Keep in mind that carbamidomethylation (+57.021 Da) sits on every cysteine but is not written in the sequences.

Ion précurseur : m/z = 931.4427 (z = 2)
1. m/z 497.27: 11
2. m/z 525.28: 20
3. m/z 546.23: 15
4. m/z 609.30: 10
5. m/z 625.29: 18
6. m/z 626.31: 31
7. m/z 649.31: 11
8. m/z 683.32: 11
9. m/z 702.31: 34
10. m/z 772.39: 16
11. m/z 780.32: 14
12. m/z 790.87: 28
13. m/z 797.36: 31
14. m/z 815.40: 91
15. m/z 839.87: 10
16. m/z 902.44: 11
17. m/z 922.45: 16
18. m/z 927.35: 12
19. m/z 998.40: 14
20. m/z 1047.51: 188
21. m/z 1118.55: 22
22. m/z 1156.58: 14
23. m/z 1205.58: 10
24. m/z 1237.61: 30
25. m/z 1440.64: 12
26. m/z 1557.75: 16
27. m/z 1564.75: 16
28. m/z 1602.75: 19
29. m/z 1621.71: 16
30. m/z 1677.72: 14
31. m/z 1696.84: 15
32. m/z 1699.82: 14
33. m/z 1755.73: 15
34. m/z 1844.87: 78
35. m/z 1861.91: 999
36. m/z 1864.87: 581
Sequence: IGVSNADSAPPEVN(deam)SFTR (0.55); or other (0.45)
Fragment annotation:
1. m/z 497.27: 11 ?
2. m/z 525.28: 20 ?
3. m/z 546.23: 15 ?
4. m/z 609.30: 10 ?
5. m/z 625.29: 18 y(5)
6. m/z 626.31: 31 ?
7. m/z 649.31: 11 ?
8. m/z 683.32: 11 ?
9. m/z 702.31: 34 ?
10. m/z 772.39: 16 ?
11. m/z 780.32: 14 ?
12. m/z 790.87: 28 ?
13. m/z 797.36: 31 ?
14. m/z 815.40: 91 b(9)
15. m/z 839.87: 10 ?
16. m/z 902.44: 11 ?
17. m/z 922.45: 16 p-H2O++
18. m/z 927.35: 12 ?
19. m/z 998.40: 14 ?
20. m/z 1047.51: 188 y(9)
21. m/z 1118.55: 22 y(10)
22. m/z 1156.58: 14 ?
23. m/z 1205.58: 10 y(11)
24. m/z 1237.61: 30 b(13)
25. m/z 1440.64: 12 ?
26. m/z 1557.75: 16 ?
27. m/z 1564.75: 16 ?
28. m/z 1602.75: 19 ?
29. m/z 1621.71: 16 ?
30. m/z 1677.72: 14 ?
31. m/z 1696.84: 15 ?
32. m/z 1699.82: 14 ?
33. m/z 1755.73: 15 ?
34. m/z 1844.87: 78 ?
35. m/z 1861.91: 999 p
36. m/z 1864.87: 581 ?

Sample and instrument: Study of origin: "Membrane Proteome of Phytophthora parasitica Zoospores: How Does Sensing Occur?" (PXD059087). Species: Phytophthora nicotianae. Conditions of this sample: material: zoospore flagella membrane fraction; time: zoospore stage; medium: V8 liquid medium, then 2% water agar for 7 days, zoospores released in water; extract: membrane-enriched (Mem-PER), SDS-PAGE gel band in-gel tryptic digest. The proteins were cleaved with trypsin. Analysis was carried out on timsTOF Pro.